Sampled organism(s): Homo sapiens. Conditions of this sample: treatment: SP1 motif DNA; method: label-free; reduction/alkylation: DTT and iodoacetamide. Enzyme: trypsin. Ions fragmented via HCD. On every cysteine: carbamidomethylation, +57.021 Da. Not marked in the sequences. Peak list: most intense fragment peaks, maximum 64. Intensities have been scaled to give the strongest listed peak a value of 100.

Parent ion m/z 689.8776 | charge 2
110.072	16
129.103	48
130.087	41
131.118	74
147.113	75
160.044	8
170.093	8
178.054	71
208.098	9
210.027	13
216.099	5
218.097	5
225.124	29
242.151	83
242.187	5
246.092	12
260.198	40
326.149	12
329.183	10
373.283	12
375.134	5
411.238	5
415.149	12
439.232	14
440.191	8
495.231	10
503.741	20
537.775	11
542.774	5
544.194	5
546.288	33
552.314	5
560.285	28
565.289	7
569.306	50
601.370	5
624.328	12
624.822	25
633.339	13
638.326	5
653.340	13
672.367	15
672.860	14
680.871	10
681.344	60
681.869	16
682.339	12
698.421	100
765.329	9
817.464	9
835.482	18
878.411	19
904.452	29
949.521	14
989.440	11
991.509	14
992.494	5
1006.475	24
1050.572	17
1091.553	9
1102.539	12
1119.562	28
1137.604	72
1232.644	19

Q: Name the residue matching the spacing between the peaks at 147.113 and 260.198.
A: They sit 113.085 apart, and that matches leucine or isoleucine (L/I) (residue mass 113.084).

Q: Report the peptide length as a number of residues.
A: The peptide has 12 residues.

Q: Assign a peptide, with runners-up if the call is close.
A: LQSTNHPNNLLK (0.99)

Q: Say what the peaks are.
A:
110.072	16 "imm. H"
129.103	48 "y1-H2O"
130.087	41 "y1-NH3"
131.118	74 "unassigned"
147.113	75 "y1"
160.044	8 "unassigned"
170.093	8 "unassigned"
178.054	71 "unassigned"
208.098	9 "unassigned"
210.027	13 "unassigned"
216.099	5 "QS internal"
218.097	5 "unassigned"
225.124	29 "b2-NH3"
242.151	83 "b2"
242.187	5 "y2-H2O"
246.092	12 "unassigned"
260.198	40 "y2"
326.149	12 "PNN internal"
329.183	10 "b3"
373.283	12 "y3"
375.134	5 "unassigned"
411.238	5 "unassigned"
415.149	12 "unassigned"
439.232	14 "PNNL internal"
440.191	8 "STNH internal"
495.231	10 "b9-NH3 2+"
503.741	20 "b9 2+"
537.775	11 "unassigned"
542.774	5 "unassigned"
544.194	5 "unassigned"
546.288	33 "unassigned"
552.314	5 "PNNLL internal"
560.285	28 "b10 2+"
565.289	7 "unassigned"
569.306	50 "y10 2+"
601.370	5 "y5"
624.328	12 "y11-H2O 2+"
624.822	25 "y11-NH3 2+"
633.339	13 "y11 2+"
638.326	5 "unassigned"
653.340	13 "unassigned"
672.367	15 "unassigned"
672.860	14 "unassigned"
680.871	10 "parent-H2O 2+"
681.344	60 "unassigned"
681.869	16 "unassigned"
682.339	12 "unassigned"
698.421	100 "y6"
765.329	9 "unassigned"
817.464	9 "unassigned"
835.482	18 "y7"
878.411	19 "unassigned"
904.452	29 "unassigned"
949.521	14 "y8"
989.440	11 "b9-NH3"
991.509	14 "unassigned"
992.494	5 "unassigned"
1006.475	24 "b9"
1050.572	17 "y9"
1091.553	9 "unassigned"
1102.539	12 "b10-NH3"
1119.562	28 "b10"
1137.604	72 "y10"
1232.644	19 "b11"

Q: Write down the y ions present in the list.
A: y1, y2, y3, y5, y6, y7, y8, y9, y10 and y11.

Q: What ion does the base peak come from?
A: m/z 698.421, ion y6, the last 6 residues (PNNLLK), charge 1+.